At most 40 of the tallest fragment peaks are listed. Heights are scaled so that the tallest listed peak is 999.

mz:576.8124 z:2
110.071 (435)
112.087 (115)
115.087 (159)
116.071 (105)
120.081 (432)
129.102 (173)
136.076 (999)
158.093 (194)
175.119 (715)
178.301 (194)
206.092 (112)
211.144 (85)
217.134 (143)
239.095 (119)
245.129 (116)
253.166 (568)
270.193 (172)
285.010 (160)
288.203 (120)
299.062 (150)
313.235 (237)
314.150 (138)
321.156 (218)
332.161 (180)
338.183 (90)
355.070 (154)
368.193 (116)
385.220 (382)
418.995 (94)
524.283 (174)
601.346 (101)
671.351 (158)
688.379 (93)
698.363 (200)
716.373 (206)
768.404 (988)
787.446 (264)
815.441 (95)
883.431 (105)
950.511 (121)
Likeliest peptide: LRDPFSVYR (99%)
Mods: none
Calculated mass: 1151.6087 Da
Bonds covered: 7 of 8
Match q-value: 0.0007
From protein: Succinate dehydrogenase [ubiquinone] iron-sulfur subunit, mitochondrial (O3P69_009280, A0AAW0TAL2)
Residues: 252-260
Organism: Scylla paramamosain
Annotated peaks:
| m/z | ion |
|---|---|
| 112.087 | R-NH3 immonium |
| 120.081 | F immonium |
| 136.076 | Y immonium |
| 158.093 | y1-NH3 |
| 175.119 | y1 |
| 217.134 | int(PF-CO) |
| 245.129 | int(PF) |
| 253.166 | b2-NH3 |
| 270.193 | b2 |
| 314.150 | int(PFS-H2O) |
| 321.156 | y2-NH3 |
| 332.161 | int(PFS) |
| 338.183 | y2 |
| 368.193 | b3-NH3 |
| 385.220 | b3 |
| 524.283 | y4 |
| 671.351 | y5 |
| 688.379 | a6 |
| 698.363 | b6-H2O |
| 716.373 | b6 |
| 768.404 | y6 |
| 787.446 | a7 |
| 815.441 | b7 |
| 883.431 | y7 |

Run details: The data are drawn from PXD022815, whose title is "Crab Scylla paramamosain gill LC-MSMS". Sample species: Scylla paramamosain. Label-free proteomics of mud crab gills to study responses to low (5 ppt) and high (33 ppt) salinity compared with 25 ppt control, after 6 hours and 10 days of exposure. Three individuals per group were sampled. Enzymatic digestion was performed using trypsin. Note that the data were acquired on Orbitrap Fusion Lumos with HCD fragmentation.